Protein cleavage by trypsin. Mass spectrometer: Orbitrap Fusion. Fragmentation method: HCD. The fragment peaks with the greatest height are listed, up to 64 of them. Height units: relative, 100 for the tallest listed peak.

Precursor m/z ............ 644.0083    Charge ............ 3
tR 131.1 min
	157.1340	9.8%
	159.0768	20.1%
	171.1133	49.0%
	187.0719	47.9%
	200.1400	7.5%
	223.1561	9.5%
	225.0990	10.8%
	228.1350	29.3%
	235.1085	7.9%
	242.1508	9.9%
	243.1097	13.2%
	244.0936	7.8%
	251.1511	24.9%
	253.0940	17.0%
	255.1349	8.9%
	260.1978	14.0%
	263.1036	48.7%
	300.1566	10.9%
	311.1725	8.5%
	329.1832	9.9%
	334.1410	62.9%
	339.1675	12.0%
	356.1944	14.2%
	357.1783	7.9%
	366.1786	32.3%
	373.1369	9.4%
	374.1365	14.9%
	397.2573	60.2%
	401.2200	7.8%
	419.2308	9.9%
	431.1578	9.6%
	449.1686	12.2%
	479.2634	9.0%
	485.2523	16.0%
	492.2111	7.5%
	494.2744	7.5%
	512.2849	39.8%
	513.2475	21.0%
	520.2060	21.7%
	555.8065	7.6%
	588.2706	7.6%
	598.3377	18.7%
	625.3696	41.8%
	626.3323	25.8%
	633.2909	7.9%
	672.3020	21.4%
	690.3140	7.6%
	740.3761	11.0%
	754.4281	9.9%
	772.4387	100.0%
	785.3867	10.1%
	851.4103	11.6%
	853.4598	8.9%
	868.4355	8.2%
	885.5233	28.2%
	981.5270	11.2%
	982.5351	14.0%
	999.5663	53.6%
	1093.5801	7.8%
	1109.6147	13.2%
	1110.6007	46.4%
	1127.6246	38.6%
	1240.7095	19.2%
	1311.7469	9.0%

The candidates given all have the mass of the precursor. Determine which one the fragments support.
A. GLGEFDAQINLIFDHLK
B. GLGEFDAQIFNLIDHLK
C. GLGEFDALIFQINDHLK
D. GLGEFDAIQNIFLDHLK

Choice D (GLGEFDAIQNIFLDHLK). Count the b and y ions that match: 12 for A, 11 for B, 11 for C and 14 for D.

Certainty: 0.99
What each peak is:
159.0768,internal GE-CO
171.1133,b2
187.0719,internal GE
200.1400,a3
223.1561,internal HL-CO
225.0990,internal DH-CO
228.1350,b3
235.1085,internal FD-CO
242.1508,internal IQ
243.1097,internal QN
251.1511,internal HL
253.0940,internal DH
260.1978,y2
263.1036,internal FD
300.1566,internal LGE
329.1832,a4
334.1410,internal GEF
339.1675,b4-H2O
356.1944,internal IQN
357.1783,b4
366.1786,internal LDH
397.2573,y3
449.1686,internal GEFD
479.2634,internal LDHL
494.2744,y4-H2O
512.2849,y4
513.2475,internal FLDH
555.8065,y9-NH3 2+
625.3696,y5
672.3020,b7-H2O
690.3140,b7
754.4281,y6-H2O
772.4387,y6
785.3867,b8-H2O
885.5233,y7
982.5351,y8-NH3
999.5663,y8
1109.6147,y9-H2O
1110.6007,y9-NH3
1127.6246,y9
1240.7095,y10
1311.7469,y11